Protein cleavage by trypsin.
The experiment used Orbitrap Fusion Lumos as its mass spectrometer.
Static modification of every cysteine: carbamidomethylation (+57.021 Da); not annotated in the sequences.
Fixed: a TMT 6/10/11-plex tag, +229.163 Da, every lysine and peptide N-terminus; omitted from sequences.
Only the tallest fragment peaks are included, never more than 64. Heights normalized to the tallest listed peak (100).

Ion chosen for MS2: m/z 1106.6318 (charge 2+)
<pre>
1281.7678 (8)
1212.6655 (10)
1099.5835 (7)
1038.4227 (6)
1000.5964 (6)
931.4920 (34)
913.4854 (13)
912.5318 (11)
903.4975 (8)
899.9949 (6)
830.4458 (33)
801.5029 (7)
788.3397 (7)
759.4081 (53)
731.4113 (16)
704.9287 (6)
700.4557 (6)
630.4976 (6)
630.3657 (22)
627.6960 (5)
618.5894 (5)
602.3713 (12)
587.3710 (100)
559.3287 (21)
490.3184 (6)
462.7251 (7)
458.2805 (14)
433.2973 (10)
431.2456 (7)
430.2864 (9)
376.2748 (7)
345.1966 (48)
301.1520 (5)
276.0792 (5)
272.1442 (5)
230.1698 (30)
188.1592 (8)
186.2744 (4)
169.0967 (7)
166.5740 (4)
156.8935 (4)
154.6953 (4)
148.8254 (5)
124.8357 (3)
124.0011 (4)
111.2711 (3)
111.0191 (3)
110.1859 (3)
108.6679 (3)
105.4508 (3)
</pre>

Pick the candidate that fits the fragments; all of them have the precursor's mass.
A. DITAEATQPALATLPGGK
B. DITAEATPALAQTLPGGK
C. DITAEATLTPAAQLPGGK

Which one? B, DITAEATPALAQTLPGGK.

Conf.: 0.99
Interpreted peaks: 169.0967 (internal PA) | 230.1698 (whole tag) | 301.1520 (internal AQT) | 345.1966 (b1) | 376.2748 (y1) | 430.2864 (a2) | 433.2973 (y2) | 458.2805 (b2) | 490.3184 (y3) | 559.3287 (b3) | 587.3710 (y4) | 602.3713 (a4) | 630.3657 (b4) | 700.4557 (y5) | 731.4113 (a5) | 759.4081 (b5) | 801.5029 (y6) | 830.4458 (b6) | 903.4975 (a7) | 912.5318 (y7-NH3) | 913.4854 (b7-H2O) | 931.4920 (b7) | 1000.5964 (y8) | 1099.5835 (b9) | 1212.6655 (b10) | 1281.7678 (y11)